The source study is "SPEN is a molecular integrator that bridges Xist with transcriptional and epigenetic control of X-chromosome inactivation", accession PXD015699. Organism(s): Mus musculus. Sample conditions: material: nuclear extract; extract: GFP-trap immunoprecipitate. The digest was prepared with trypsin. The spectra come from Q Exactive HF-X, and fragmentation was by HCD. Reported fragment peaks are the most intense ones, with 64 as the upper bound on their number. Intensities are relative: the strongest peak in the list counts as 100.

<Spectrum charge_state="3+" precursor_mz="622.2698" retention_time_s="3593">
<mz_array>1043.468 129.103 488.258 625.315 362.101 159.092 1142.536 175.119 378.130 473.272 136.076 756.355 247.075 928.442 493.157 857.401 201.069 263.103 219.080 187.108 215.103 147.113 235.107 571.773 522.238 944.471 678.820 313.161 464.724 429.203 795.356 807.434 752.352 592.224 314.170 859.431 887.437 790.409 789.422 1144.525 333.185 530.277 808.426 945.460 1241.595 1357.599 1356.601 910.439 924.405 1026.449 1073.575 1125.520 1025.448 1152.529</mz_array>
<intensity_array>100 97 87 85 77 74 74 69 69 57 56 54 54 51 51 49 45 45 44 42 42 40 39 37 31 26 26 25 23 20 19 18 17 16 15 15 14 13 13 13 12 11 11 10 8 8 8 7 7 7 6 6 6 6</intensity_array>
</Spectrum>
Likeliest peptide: MDDFDVVDATMHGNAAR
Confidence: 0.99
Next best: none close
Elemental formula: C76H117N23O28S2; Theoretical neutral mass: 1863.7880 Da; Error: -0.2 ppm; Matched intensity: 68%; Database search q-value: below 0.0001; Residues whose order the peaks leave open: M1-D2, G13-A16
Ion assignments:
y1: 175.119
y5: 488.258
y6: 625.315
y6++: 313.161
y7: 756.355
y8: 857.401
y8++: 429.203
y9: 928.442
y9++: 464.724
y10: 1043.468
y10++: 522.238
y11: 1142.536
y11++: 571.773
y12: 1241.595
y13++: 678.820
y14++: 752.352
b2: 247.075
b3: 362.101
y9-H2O: 910.439
y10-H2O: 1025.448
y10-NH3: 1026.449
y11-NH3: 1125.520
a2: 219.080
internal-DV-CO: 187.108
internal-DV: 215.103
internal-DF-CO: 235.107
internal-DF: 263.103
internal-DVV: 314.170
internal-DDF: 378.130
internal-DDFD: 493.157